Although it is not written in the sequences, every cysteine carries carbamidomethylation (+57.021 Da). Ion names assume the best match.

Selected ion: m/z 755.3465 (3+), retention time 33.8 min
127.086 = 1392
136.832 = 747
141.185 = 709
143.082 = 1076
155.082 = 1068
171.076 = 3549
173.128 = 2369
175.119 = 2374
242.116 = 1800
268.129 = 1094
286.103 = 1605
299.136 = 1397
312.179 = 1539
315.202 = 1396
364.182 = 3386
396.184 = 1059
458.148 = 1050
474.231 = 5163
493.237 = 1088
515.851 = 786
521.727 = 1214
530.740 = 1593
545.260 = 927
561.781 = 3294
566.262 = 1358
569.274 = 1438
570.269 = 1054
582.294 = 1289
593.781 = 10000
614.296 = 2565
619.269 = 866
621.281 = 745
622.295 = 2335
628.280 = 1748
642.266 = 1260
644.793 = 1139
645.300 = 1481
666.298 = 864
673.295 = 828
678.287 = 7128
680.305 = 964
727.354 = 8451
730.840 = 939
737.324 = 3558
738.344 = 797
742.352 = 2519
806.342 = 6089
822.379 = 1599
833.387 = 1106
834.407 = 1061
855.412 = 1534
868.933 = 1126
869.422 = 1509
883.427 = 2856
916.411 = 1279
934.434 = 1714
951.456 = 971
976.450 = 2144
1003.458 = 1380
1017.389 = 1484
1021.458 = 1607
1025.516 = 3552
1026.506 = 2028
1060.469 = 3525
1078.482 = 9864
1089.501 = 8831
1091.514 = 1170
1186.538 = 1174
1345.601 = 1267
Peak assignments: {"y1+": 175.119, "y4+": 474.231, "y6+": 678.287, "y7+": 806.342, "y9+": 976.450, "y10+": 1089.501, "y10++": 545.260, "y11+": 1186.538, "y11++": 593.781, "y12++": 622.295, "b2+": 171.076, "b3+": 242.116, "b4+": 299.136, "b5+": 396.184, "b7+": 566.262, "b10+": 833.387, "b11+": 934.434, "b12+": 1021.458, "b13+": 1078.482, "b16+": 1345.601, "y7-CH4SO+": 742.352, "y11-CH4SO++": 561.781, "b8-H2O+": 645.300, "b11-H2O+": 916.411, "b12-H2O+": 1003.458, "b13-H2O+": 1060.469, "a2+": 143.082, "internal GP-CO": 127.086, "internal GP": 155.082, "internal GPP[Oxidation]": 268.129}
Suggested sequence: GP[Oxidation]AGPP[Oxidation]GPP[Oxidation]GTSGPP[Oxidation]GLQGM[Oxidation]P[Oxidation]GER
Confidence: 0.70
Close rivals: another sequence or form, 0.30
Precursor neutral mass: 2263.018 Da

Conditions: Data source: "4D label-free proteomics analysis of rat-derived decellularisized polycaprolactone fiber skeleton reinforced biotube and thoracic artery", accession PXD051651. Material from Rattus norvegicus was analysed. The study profiles the proteins in two decellularized rat-derived scaffolds to judge their capacity to induce vascular regeneration as vascular grafts. It compares a decellularized polycaprolactone fiber skeleton reinforced biotube with decellularized thoracic artery using label-free proteomics. Sample conditions: material: decellularized polycaprolactone fiber reinforced biotube. Enzymatic digestion was performed using trypsin. Instrument = Orbitrap Fusion; fragmentation = HCD.